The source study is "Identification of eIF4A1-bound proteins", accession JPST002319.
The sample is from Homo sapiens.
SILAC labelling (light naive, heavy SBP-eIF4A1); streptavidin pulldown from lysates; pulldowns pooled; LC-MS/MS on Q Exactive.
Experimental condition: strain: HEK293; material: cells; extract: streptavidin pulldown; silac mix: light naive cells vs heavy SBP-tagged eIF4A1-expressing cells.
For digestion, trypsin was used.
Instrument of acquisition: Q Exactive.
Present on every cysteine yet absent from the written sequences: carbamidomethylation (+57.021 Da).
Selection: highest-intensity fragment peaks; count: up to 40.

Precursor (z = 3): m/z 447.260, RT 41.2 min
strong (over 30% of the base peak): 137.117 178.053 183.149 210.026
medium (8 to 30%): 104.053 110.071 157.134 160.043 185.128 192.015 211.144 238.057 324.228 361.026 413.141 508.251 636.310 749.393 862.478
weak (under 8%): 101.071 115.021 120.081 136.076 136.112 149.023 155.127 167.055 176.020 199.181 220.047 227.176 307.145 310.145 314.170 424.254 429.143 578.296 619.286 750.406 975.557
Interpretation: MK[+8.0142]PILLQGHER[+10.0083] (99%)
Modifications: a heavy SILAC label on K2 and a heavy SILAC label on R11 | Chemical formula: C46[13C]12H100N12[15N]6O15S | Calculated monoisotopic mass: 1338.7561 Da | Bonds covered: 7 of 10 | Protein's organism: Homo sapiens
Matched peaks: 101.07 (imm. Q); 104.05 (imm. M); 110.07 (imm. H); 185.13 (y(1)+); 310.15 (y(5)-NH3++); 314.17 (y(2)+); 508.25 (y(4)+); 619.29 (y(5)-NH3+); 636.31 (y(5)+); 749.39 (y(6)+); 862.48 (y(7)+); 975.56 (y(8)+)